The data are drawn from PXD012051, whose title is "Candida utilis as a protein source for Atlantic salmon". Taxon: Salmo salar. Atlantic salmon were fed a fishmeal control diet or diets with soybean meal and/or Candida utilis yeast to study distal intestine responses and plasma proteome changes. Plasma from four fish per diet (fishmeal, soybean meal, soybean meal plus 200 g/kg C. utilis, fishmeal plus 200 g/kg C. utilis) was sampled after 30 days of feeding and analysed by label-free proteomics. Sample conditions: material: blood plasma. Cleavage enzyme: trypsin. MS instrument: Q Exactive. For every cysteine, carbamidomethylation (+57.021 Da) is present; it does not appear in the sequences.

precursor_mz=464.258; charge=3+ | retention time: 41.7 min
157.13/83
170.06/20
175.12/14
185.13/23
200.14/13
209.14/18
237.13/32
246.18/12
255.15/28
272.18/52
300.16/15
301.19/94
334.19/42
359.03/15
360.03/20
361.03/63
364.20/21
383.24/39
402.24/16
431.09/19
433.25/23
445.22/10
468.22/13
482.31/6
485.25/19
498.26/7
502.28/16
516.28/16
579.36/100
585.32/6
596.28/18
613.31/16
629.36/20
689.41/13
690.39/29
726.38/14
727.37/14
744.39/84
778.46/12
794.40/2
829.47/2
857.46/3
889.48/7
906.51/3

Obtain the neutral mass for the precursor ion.
Take the m/z, subtract 1.00728, multiply what remains by 3, and you get 1389.752 Da.

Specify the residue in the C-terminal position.
Lysine, symbol K.

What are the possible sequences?
WIGQQAQPVHVK (confident)

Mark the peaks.
246.18: y2+
383.24: y3+
482.31: y4+
579.36: y5+
778.46: y7+
906.51: y8+
485.25: b4+
613.31: b5+
690.39: y6-NH3+
889.48: y8-NH3+
468.22: b4-NH3+
596.28: b5-NH3+
794.40: b7-H2O+
272.18: a2+
334.19: internal-PVH
433.25: internal-PVHV
Probable co-eluting peptide: ALDLNTPGK (2+, m/z 464.76): b2+ 185.13, b3+ 300.16, y3+ 301.19, y4+ 402.24, y5+ 516.28, y6+ 629.36, y7+ 744.39